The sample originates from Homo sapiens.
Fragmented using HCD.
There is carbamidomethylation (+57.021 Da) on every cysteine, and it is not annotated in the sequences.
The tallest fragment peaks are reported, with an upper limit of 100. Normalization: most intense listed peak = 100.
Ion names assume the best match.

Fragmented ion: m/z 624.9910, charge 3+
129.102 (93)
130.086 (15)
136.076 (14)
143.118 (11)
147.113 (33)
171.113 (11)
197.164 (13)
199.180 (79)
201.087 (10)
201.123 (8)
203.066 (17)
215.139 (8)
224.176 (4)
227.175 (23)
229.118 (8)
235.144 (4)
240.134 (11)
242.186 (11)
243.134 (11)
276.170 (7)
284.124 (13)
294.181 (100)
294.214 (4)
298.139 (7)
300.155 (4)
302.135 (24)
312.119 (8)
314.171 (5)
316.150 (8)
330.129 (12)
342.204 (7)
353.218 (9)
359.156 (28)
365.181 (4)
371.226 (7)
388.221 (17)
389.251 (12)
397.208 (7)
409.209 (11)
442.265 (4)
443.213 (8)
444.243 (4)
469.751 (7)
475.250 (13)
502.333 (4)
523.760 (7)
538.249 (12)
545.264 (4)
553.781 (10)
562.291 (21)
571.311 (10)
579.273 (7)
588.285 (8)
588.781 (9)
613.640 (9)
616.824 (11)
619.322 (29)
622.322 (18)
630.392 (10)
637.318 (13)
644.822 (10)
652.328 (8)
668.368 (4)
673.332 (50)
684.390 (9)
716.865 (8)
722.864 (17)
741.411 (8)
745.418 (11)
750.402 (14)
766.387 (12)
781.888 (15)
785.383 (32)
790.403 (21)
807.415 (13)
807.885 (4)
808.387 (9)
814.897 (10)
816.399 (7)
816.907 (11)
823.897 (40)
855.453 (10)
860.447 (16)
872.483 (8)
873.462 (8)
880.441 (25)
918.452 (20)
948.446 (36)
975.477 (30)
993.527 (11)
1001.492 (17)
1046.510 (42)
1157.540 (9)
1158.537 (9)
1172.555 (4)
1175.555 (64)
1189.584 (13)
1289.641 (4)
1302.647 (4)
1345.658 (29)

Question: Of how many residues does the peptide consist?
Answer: A total of 17 residues.

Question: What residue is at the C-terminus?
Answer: V = valine.

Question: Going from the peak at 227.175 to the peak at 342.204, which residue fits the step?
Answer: A residue mass of 115.027, that of aspartate (D), matches the observed gap of 115.029.

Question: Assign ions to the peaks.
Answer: y(5) 630.392, y(6) 745.418, y(7) 860.447, y(8) 975.477, y(9) 1046.510, y(9)++ 523.760, y(10) 1175.555, y(10)++ 588.285, y(11)++ 644.822, y(12) 1345.658, y(12)++ 673.332, y(13)++ 722.864, y(14)++ 766.387, y(15)++ 823.897, y(16)++ 880.441, b(2) 227.175, b(3) 342.204, y(10)-H2O 1157.540, y(10)-NH3 1158.537, y(10)-H2O++ 579.273, y(15)-H2O++ 814.897, a(2) 199.180, internal DSV-H2O 284.124, internal LDS-H2O 298.139, internal GIE 300.155, internal DSV 302.135, internal IEA 314.171, internal LDS 316.150, internal DSVG 359.156, y(10)++ isotope 588.781

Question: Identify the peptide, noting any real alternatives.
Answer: ILDSVGIEADDDRLN(+0.98)KV
Probability: 0.99